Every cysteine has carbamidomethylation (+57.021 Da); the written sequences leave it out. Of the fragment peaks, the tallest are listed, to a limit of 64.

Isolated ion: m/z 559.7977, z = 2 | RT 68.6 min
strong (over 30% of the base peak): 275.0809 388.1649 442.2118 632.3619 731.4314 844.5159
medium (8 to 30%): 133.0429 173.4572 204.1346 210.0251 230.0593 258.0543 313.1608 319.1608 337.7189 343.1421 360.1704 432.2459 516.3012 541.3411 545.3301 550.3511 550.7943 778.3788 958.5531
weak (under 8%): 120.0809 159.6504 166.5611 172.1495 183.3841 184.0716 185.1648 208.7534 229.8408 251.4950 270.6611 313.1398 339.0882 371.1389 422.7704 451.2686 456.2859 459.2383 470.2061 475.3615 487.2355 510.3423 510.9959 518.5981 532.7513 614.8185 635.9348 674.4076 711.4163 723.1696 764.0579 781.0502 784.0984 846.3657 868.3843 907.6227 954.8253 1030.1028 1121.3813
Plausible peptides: {"CNLVSIIDGK": "90%", "CNLVSLIDGK": "5%"}
I/L variants: identical fragment masses.
Formula: C47H83N13O16S; Calculated monoisotopic mass: 1117.5801 Da; Matched intensity: 60%; Protein: Bisphosphoglycerate-independent phosphoglycerate mutase (cbdbA1734, A0A916NZX6); Precursor neutral mass: 1117.581 Da; Order taken from the database: G9-K10
Explained peaks under the best match:
133.0429  a1
204.1346  y2
258.0543  b2-NH3
275.0809  b2
319.1608  y3
360.1704  a3
371.1389  b3-NH3
388.1649  b3
432.2459  y4
459.2383  a4
470.2061  b4-NH3
487.2355  b4
545.3301  y5
550.7943  prec-H2O²⁺
632.3619  y6
731.4314  y7
844.5159  y8
958.5531  y9

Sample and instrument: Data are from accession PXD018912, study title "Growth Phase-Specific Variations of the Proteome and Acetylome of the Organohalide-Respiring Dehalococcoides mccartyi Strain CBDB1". Derived from Dehalococcoides mccartyi CBDB1. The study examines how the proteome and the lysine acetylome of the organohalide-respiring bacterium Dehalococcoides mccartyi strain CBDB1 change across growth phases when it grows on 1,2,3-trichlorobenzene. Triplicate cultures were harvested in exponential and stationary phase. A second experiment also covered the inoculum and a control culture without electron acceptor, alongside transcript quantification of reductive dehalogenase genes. Experimental condition: strain: CBDB1; material: cells; medium: carbonate-buffered synthetic medium with acetate, hydrogen and 1,2,3-trichlorobenzene. Enzymatic digestion was performed using trypsin.